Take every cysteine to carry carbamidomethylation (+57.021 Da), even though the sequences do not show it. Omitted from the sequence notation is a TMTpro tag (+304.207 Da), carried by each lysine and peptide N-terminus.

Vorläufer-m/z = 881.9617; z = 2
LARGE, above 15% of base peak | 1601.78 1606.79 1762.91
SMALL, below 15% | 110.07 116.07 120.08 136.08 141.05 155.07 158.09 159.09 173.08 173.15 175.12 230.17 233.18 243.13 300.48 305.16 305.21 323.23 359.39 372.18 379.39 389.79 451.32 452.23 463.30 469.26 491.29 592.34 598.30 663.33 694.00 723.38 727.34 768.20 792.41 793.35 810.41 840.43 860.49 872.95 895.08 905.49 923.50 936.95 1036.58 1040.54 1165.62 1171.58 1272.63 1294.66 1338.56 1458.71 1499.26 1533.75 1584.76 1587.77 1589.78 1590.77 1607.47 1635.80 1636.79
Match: WTMSLLEEFFR
Assignment confidence: confident, 99%
Modifications: only the fixed ones | Molecular formula: C77[13C]7H124N16[15N]2O21S | Bond coverage: 9 of 10
Fragment matches:
| m/z | ion |
|---|---|
| 175.12 | y1 |
| 469.26 | y3 |
| 598.30 | y4 |
| 727.34 | y5 |
| 840.43 | y6 |
| 1040.54 | y8 |
| 1171.58 | y9 |
| 1272.63 | y10 |
| 491.29 | b1 |
| 592.34 | b2 |
| 723.38 | b3 |
| 810.41 | b4 |
| 923.50 | b5 |
| 1036.58 | b6 |
| 1165.62 | b7 |
| 1294.66 | b8 |
| 158.09 | y1-NH3 |
| 305.16 | y2-NH3 |
| 452.23 | y3-NH3 |
| 792.41 | b4-H2O |
| 905.49 | b5-H2O |
| 463.30 | a1 |
| 872.95 | prec-H2O++ |
| 1762.91 | prec |
| 372.18 | internal LEE |
| 120.08 | imm. F |
| 159.09 | imm. W |
| 305.21 | whole tag |

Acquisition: Organism of origin: Python bivittatus. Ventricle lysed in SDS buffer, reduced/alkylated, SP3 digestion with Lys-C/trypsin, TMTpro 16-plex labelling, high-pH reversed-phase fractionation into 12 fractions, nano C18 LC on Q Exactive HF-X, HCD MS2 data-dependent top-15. Experimental condition: material: heart ventricle tissue; mixed: pooled feeding timepoints (TMT multiplex). For digestion, trypsin was used. Mass spectrometer used: Q Exactive HF-X. Processing: isotope clusters collapsed and converted to charge 1; other peaks left as measured.